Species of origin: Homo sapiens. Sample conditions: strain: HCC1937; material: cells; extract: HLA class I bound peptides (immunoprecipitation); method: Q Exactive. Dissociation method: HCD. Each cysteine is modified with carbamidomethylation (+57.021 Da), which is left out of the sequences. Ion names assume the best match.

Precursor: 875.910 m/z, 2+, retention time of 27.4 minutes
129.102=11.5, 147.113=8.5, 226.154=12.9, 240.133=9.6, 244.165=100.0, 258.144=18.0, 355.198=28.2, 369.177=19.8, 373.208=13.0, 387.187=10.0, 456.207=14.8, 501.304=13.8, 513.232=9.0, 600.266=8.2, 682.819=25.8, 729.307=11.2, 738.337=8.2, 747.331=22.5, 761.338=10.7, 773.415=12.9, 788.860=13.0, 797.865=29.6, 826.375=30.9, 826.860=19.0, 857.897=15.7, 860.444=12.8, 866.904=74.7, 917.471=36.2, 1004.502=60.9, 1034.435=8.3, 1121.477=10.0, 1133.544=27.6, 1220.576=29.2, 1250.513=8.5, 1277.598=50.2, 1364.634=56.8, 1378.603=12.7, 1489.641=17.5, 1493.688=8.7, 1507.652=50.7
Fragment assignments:
- y1 +K, 147.113
- y2 +P, 244.165
- y3 +E, 373.208
- y4 +K, 501.304
- y7 +SNA, 773.415
- y8 +S, 860.444
- y9 +G, 917.471
- y10 +S, 1004.502
- y11 +E, 1133.544
- y12 +S, 1220.576
- y13 +G, 1277.598
- y14 +S, 1364.634
- y14(2+), 682.819
- y16(2+) +TE, 797.865
- y17(2+) +G, 826.375
- b3 +VGT, 258.144
- b4 +E, 387.187
- b14, 1250.513
- b15 +K, 1378.603
- b16 +E, 1507.652
- y2-H2O, 226.154
- y3-H2O, 355.198
- y15-H2O(2+), 738.337
- y16-H2O(2+), 788.860
- b3-H2O, 240.133
- b4-H2O, 369.177
- b5-H2O, 456.207
- b6-H2O, 513.232
- b7-H2O, 600.266
- b8-H2O, 729.307
- b16-H2O, 1489.641
- a2, 129.102
- parent-H2O(2+), 866.904
Call: VGTESGSESGSSNAKEPK
Confidence: 99%
Runners-up: none in contention
PTMs: none | Calculated monoisotopic mass: 1749.8017 Da | Share of listed intensity explained: 90% | Backbone bonds with an ion: 15 of 17 | Protein match: Small ribosomal subunit protein bS1m (MRPS28, Q9Y2Q9) | Protein positions: 29-46 | Order not shown by the fragments: S12-A14